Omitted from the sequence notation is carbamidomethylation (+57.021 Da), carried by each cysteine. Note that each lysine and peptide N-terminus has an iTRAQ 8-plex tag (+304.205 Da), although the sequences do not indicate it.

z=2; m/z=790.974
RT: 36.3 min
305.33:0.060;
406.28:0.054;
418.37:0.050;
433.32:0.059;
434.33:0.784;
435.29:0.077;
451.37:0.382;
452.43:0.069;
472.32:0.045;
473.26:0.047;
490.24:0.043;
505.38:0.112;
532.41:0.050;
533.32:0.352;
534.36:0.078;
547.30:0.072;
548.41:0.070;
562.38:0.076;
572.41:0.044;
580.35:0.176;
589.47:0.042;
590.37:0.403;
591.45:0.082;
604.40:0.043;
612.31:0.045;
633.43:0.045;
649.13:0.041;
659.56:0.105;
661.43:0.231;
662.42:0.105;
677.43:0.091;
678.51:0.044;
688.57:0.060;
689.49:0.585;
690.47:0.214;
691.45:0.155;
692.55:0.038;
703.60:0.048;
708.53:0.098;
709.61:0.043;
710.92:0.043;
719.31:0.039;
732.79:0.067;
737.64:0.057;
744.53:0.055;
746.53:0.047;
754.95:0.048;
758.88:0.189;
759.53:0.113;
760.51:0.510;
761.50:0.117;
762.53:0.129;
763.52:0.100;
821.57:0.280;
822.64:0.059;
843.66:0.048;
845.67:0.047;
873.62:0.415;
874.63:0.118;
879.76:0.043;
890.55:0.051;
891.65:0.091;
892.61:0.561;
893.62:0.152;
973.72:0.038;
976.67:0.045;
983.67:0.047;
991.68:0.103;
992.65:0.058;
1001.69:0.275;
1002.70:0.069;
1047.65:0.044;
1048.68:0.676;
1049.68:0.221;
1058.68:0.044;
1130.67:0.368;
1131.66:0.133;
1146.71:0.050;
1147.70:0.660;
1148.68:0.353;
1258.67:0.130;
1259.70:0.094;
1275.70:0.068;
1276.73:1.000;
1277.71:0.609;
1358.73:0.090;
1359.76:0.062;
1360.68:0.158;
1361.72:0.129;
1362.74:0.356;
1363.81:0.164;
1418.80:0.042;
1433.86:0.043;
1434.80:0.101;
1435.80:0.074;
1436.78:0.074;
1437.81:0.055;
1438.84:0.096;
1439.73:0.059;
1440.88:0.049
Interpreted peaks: 406.28 a1, 433.32 y1-H2O, 434.33 b1, 435.29 b1 M+1, 451.37 y1, 452.43 y1 M+1, 505.38 a2, 533.32 b2, 534.36 b2 M+1, 572.41 b3-H2O, 580.35 y2, 590.37 b3, 591.45 b3 M+1, 661.43 a4, 689.49 b4, 708.53 y3, 709.61 y3 M+1, 760.51 b5, 761.50 b5 M+1, 821.57 y4, 822.64 y4 M+1, 873.62 b6, 892.61 y5, 893.62 y5 M+1, 983.67 b7-H2O, 991.68 y6, 992.65 y6 M+1, 1001.69 b7, 1002.70 b7 M+1, 1048.68 y7, 1049.68 y7 M+1, 1130.67 b8, 1131.66 b8 M+1, 1147.70 y8, 1148.68 y8 M+1
Match: EVGVALQEK (0.99)
Modified residues: only the fixed ones | Calculated mass: 1579.9395 Da | Share of listed intensity explained: 57% | Precursor neutral mass: 1579.933 Da

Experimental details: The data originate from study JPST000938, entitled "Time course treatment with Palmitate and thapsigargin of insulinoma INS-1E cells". The origin of the sample is Rattus rattus. Enzyme: trypsin. Spectra were acquired by CID fragmentation; the instrument was LTQ Orbitrap Velos. Fragments were measured at unit resolution, so match them within 0.5 m/z.